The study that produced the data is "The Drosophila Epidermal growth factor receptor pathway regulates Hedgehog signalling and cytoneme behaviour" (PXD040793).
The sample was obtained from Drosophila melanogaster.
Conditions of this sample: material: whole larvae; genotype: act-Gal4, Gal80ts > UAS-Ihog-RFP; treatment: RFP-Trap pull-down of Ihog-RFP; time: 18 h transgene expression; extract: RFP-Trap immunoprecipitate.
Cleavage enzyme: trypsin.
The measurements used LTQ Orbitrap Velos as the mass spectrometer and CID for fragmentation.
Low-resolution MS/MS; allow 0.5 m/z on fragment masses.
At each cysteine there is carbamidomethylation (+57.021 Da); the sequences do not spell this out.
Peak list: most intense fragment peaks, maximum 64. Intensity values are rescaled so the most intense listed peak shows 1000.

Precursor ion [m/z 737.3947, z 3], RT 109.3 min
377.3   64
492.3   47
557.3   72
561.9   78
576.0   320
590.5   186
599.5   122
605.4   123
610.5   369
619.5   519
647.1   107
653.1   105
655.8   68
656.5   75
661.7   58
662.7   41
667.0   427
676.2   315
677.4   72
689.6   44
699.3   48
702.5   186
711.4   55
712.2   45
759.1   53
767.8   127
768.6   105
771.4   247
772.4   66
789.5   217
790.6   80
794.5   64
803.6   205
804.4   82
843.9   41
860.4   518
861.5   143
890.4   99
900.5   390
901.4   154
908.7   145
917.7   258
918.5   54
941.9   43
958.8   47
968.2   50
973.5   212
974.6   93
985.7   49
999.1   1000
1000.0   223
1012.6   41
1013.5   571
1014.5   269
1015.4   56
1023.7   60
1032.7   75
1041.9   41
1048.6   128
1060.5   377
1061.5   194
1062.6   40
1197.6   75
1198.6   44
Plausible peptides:
* RGTLEVDELHSLALALDTEK (secure, 99%)
Mods: none
Elemental formula: C95H160N26O34
Intensity explained: 75%
Bonds covered: 13 of 19
Source protein: Ferritin light chain (Fer2LCH, Q9VA83)
Location: 134-153
Taxon: Drosophila melanogaster
Observed mass: 2209.162 Da
Stretches of unproven order: R1-G2, T3-E5, V6-E8, T18-E19
Labelled peaks: 492.3 y4, 557.3 b5, 576.0 b10++, 590.5 y11-H2O++, 599.5 y11++, 605.4 y5, 610.5 b11-H2O++, 619.5 b11++, 655.8 y12++, 676.2 y6 or b12++, 702.5 b13-H2O++, 767.8 b14++, 771.4 b7 or y7-H2O, 789.5 y7, 790.6 y7 13C, 803.6 b15++, 860.4 y8, 861.5 y8 13C, 900.5 b8, 901.4 b8 13C, 908.7 b17-H2O++, 917.7 b17++, 973.5 y9, 974.6 y9 13C, 999.1 y18++, 1013.5 b9, 1014.5 b9 13C, 1032.7 b19++, 1060.5 y10, 1061.5 y10 13C, 1197.6 y11, 1198.6 y11 13C